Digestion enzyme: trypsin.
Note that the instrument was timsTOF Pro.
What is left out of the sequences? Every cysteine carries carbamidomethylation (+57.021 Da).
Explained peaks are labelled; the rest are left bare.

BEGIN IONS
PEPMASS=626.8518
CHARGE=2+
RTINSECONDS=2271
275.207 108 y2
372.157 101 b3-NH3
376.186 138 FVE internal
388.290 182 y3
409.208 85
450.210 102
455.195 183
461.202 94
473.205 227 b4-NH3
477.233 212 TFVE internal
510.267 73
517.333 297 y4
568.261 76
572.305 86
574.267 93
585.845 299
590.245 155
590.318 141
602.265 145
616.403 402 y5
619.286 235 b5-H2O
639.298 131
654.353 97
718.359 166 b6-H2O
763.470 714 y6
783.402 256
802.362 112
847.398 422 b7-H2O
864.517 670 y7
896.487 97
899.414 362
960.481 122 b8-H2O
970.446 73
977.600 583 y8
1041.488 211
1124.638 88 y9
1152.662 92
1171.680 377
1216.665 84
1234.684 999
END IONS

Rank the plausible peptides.
  QM[+15.9949]LTFVEIKK | very high

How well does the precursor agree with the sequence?
Referenced to the computed m/z of 626.8521, the error is -0.5 ppm.

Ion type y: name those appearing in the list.
y2, y3, y4, y5, y6, y7, y8 and y9.

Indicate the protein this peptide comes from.
Vitellogenin (vtg1, Q92093, Oncorhynchus mykiss), residues 260 to 269 (other genes whose proteins hold it: 43).